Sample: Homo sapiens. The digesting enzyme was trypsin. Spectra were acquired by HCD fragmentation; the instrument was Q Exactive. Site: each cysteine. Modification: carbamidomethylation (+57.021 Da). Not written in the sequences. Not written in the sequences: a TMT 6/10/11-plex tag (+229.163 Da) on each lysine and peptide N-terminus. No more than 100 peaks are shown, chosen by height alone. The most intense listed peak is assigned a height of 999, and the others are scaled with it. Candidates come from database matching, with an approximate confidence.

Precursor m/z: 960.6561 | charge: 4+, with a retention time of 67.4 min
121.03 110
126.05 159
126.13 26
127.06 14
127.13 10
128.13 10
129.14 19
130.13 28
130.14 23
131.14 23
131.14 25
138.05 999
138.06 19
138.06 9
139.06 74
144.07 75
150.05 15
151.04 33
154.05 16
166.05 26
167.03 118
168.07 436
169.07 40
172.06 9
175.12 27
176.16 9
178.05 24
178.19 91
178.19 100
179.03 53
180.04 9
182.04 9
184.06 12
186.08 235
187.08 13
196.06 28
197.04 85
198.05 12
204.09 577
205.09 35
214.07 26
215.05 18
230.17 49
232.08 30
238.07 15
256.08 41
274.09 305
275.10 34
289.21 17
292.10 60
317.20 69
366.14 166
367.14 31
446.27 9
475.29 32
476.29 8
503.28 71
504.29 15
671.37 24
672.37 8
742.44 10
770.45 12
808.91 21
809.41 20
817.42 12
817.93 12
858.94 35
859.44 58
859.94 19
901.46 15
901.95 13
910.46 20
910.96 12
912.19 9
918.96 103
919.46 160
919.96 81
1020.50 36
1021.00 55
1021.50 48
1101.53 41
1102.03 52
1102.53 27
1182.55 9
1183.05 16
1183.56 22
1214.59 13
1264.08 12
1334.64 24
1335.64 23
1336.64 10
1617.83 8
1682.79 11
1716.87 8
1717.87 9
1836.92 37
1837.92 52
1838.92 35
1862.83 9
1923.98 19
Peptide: SWPAVGN(+2204.77)CSSALR selected as M+1
Match confidence: very likely
Alternative assignments: none close
Formula: C151[13C]4H249N26[15N]O82S | Cleavages seen: 6 of 12 | Protein: Hemopexin (HPX, P02790) | Taxon: Homo sapiens | Neutral mass: 3838.595 Da (M+1 peak)
Ion assignments: HexNAc fragment oxonium 138.05, HexNAc oxonium 204.09, HexNAc-2H2O oxonium 168.07, NeuAc-H2O oxonium 274.09, HexNAc-H2O oxonium 186.08, HexHexNAc oxonium 366.14, Y1^2 isotope 919.46, Y1^2 918.96, Y1^2 2nd isotope 919.96, HexNAc fragment oxonium 144.07, HexNAc fragment oxonium isotope 139.06, b2 503.28, b1 317.20, NeuAc oxonium 292.10, Y2^2 isotope 1021.00, Y1 isotope 1837.92, tag ion 230.17, Y2^2 2nd isotope 1021.50, b8 1101.53, HexNAc-2H2O oxonium isotope 169.07, Y1 1836.92, Y2^2 1020.50, Y1 2nd isotope 1838.92, HexNAc oxonium isotope 205.09, NeuAc-H2O oxonium isotope 275.10, a2 475.29, HexHexNAc oxonium isotope 367.14, tag reporter 130.13, y1 175.12, b8 isotope 1102.53, tag reporter 126.13, tag reporter 131.14, b4 671.37, tag reporter 131.14, tag reporter 130.14, tag reporter 129.14, a1 289.21, b2 isotope 504.29, HexNAc-H2O oxonium isotope 187.08, Y0^2 817.42, b5 770.45, Y0^2 isotope 817.93, tag reporter 128.13, a5 742.44, tag reporter 127.13, b4 isotope 672.37, a2 isotope 476.29